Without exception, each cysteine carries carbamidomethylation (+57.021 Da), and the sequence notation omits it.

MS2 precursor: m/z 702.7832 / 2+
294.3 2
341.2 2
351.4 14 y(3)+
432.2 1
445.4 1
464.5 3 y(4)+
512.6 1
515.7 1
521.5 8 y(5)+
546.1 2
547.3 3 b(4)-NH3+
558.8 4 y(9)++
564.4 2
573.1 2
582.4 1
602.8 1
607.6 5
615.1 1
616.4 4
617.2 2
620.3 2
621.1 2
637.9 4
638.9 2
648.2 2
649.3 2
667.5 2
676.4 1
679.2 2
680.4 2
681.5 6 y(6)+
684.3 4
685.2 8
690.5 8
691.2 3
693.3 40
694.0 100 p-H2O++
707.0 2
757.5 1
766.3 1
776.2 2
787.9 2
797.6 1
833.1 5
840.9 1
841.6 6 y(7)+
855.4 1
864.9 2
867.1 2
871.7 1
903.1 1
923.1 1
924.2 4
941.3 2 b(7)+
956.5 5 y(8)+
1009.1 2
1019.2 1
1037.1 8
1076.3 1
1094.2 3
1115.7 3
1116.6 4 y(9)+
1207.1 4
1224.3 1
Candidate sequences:
#1 QCCDCCGLGLR[Label:13C(6)] (confidence 0.99)
Precursor mass error: +0.6 ppm; Bonds covered: 7 of 10; Species: Mus musculus; Order taken from the database: Q1-C2, G9-R11

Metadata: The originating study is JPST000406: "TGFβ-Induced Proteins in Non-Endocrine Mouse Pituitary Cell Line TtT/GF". The sample was obtained from Mus musculus. Conditions of this sample: strain: TtT/GF; material: cultured cells; silac mix: vehicle (light) and TGFβ (heavy); fraction: fraction 9. The protein sample was treated with trypsin for digestion. The instrument in this experiment was LTQ Orbitrap. Low-resolution MS/MS; allow 0.5 m/z on fragment masses.